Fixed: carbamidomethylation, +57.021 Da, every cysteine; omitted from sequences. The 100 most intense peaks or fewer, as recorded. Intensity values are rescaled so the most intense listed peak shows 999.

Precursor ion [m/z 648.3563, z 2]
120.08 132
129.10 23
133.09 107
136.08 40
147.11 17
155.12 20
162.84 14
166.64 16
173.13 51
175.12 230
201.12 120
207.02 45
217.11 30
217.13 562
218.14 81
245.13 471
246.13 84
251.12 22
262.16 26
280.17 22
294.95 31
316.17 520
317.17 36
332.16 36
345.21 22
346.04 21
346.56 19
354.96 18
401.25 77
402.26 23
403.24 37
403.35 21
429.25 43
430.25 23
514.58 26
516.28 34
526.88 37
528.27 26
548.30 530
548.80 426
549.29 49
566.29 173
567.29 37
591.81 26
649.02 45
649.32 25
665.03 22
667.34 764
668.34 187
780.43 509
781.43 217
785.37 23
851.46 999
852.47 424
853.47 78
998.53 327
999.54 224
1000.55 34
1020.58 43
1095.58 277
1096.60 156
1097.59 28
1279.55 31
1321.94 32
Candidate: LSPFAITYLDR (99%)
Share of listed intensity explained: 86% | Bond coverage: 8 of 10 | Protein match: Transmembrane protein 214 (TMEM214, Q6NUQ4) | Protein's organism: Homo sapiens | Order taken from the database: Y8-D10
Peak assignments: [(175.12, "y1"), (566.29, "y4"), (667.34, "y5"), (780.43, "y6"), (851.46, "y7"), (998.53, "y8"), (1095.58, "y9"), (548.30, "y9(2+)"), (591.81, "y10(2+)"), (201.12, "b2"), (516.28, "b5"), (280.17, "b3-18"), (173.13, "a2"), (217.13, "internal PF-28"), (245.13, "internal PF"), (316.17, "internal PFA"), (332.16, "internal SPF"), (429.25, "internal PFAI"), (120.08, "F immonium"), (136.08, "Y immonium"), (218.14, "internal PF-28+i"), (246.13, "internal PF+i"), (317.17, "internal PFA+i"), (430.25, "internal PFAI+i"), (548.80, "y9(2+)+i"), (668.34, "y5+i"), (781.43, "y6+i"), (852.47, "y7+i"), (853.47, "y7+2i"), (999.54, "y8+i")]

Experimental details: Species sampled: Homo sapiens. Which fragmentation method? HCD.